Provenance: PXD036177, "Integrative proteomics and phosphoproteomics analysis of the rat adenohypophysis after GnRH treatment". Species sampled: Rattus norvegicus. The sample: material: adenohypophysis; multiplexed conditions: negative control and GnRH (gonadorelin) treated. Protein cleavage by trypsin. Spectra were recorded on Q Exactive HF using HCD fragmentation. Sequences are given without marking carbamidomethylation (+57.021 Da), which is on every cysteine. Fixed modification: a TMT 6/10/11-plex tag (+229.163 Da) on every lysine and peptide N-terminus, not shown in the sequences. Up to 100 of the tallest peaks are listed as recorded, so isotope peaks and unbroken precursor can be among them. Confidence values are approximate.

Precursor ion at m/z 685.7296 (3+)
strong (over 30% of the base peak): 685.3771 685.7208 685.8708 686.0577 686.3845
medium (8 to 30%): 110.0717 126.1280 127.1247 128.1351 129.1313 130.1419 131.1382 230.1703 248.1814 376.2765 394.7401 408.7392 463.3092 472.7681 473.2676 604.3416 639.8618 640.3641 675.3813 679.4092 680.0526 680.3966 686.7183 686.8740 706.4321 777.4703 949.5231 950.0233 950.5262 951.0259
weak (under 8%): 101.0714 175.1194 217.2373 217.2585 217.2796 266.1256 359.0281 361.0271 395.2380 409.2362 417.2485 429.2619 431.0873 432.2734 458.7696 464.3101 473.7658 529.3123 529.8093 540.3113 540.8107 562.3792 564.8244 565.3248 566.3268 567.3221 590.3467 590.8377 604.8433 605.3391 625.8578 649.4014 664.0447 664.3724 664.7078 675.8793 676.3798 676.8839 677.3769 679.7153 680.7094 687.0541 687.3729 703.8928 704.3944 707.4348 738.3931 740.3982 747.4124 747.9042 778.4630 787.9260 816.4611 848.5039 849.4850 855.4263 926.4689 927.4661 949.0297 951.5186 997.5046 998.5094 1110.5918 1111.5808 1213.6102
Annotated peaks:
376.28,y1 +K
463.31,y2 +S
562.38,y3 +V
649.40,y4 +S
706.43,y5 +G
777.47,y6 +A
848.50,y7 +A
432.27,b3^2 +KFQ(+0.98)
540.31,b5^2 +SE
604.34,b6^2 +Q
639.86,b7^2 +A
675.38,b8^2 +A
703.89,b9^2 +G
747.41,b10^2 +S
738.39,b10-H2O^2
787.93,b11-H2O^2
679.72,precursor-H2O^3
101.07,immonium Q
230.17,tag ion
126.13,reporter ion
127.12,reporter ion
128.14,reporter ion
129.13,reporter ion
130.14,reporter ion
131.14,reporter ion
464.31,y2 isotope
540.81,b5^2 isotope
604.84,b6^2 isotope
640.36,b7^2 isotope
675.88,b8^2 isotope
676.38,b8^2 2nd isotope
676.88,b8^2 3rd isotope
680.05,precursor-H2O^3 isotope
704.39,b9^2 isotope
707.43,y5 isotope
Leading candidate: KFQ(+0.98)SEQAAGSVSK
ID confidence: high, 95%
Theoretical neutral mass: 2054.1617 Da
Mass error: +2.6 ppm
Matched intensity: 32%
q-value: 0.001
From protein: Mitochondrial fission 1 protein (Fis1, P84817)
Location: 20-32
Order not fixed by the main ion series: K1-Q3, S4-E5